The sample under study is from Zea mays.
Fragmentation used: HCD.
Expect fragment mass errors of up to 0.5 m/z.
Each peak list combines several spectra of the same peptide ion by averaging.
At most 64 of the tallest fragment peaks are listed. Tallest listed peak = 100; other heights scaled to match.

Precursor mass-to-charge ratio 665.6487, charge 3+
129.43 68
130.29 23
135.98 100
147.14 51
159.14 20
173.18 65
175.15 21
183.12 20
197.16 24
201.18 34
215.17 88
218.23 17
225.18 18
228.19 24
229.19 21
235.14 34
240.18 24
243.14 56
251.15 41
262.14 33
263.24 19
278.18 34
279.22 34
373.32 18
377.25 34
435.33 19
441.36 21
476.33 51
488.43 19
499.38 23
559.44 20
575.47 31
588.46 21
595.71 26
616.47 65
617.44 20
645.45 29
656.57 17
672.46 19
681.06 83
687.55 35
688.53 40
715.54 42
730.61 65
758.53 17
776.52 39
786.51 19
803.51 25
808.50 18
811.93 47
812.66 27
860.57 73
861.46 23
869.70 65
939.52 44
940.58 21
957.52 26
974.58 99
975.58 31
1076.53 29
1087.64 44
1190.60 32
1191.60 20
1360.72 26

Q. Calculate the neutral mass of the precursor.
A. Result 1993.924 Da; calc: (m/z − 1.00728) × 3.

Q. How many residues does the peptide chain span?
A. Residue count: 17.

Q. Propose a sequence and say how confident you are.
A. {"GSIDYVGINHYTSFYMK": "99%"}

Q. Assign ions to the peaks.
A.
135.98 → imm Y
147.14 → y1
240.18 → b3-18
278.18 → y2
373.32 → b4
435.33 → y10^3
441.36 → y3
588.46 → y4
595.71 → y9^2
681.06 → y11^2
730.61 → y12^2
758.53 → y6-18
776.52 → y6
811.93 → y13^2
869.70 → y14^2
939.52 → y7
940.58 → y7 M+1
1076.53 → y8
1190.60 → y9
1191.60 → y9 M+1
1360.72 → y11

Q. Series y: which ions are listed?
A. y1, y2, y3, y4, y6, y7, y8, y9, y10, y11, y12, y13 and y14.